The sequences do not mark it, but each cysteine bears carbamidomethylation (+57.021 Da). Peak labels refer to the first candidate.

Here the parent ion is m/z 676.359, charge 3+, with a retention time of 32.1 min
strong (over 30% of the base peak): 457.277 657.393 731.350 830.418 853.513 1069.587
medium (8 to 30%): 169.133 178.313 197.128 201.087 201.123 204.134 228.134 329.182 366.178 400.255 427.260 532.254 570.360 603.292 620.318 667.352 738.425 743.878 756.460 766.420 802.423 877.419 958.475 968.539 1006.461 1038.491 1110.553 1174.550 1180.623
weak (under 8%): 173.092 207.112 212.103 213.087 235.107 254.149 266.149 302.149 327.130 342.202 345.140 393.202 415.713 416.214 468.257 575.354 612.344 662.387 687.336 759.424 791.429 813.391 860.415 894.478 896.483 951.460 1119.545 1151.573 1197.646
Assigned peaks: {"int(PV-CO)": 169.133, "int(PV)": 197.128, "int(SI)": 201.123, "y2+": 204.134, "int(DP)": 213.087, "int(QV)": 228.134, "int(GPV)": 254.149, "b5++": 302.149, "int(QTD-H2O)": 327.130, "int(VQT)": 329.182, "int(QTD)": 345.140, "b6++": 366.178, "y4+": 400.255, "b7++": 415.713, "b7++ iso1": 416.214, "y9++": 427.260, "y5+": 457.277, "b4-CH4SO+": 468.257, "b4+": 532.254, "y6+": 570.360, "b5+": 603.292, "y7+": 657.393, "b6-CH4SO+": 667.352, "b6+": 731.350, "y8+": 756.460, "b7-CH4SO+": 766.420, "a7+": 802.423, "b7-NH3+": 813.391, "b7+": 830.418, "y9+": 853.513, "b8-CH4SO+": 894.478, "b8+": 958.475, "y10+": 968.539, "y11+": 1069.587, "b10-CH4SO+": 1110.553, "b10+": 1174.550, "y12-NH3+": 1180.623, "y12+": 1197.646}
Sequence: RM(+15.99)LDAQVQTDPVSIGPVGK
Probability: 99%
Modified residues: oxidation on M2
Cleavages seen: 13 of 18
Species: Homo sapiens
Measured neutral mass: 2026.055 Da
Order taken from the database: R1-D4, P16-V17, G18-K19

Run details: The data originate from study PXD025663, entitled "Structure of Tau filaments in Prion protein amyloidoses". The biological source of the sample is Homo sapiens. Experimental condition: material: frontal cortex; clinical group: Alzheimer disease; extract: sarkosyl-insoluble Tau fraction. Proteins were digested with trypsin. Peptides were fragmented with HCD and the spectra were recorded on Orbitrap Fusion Lumos.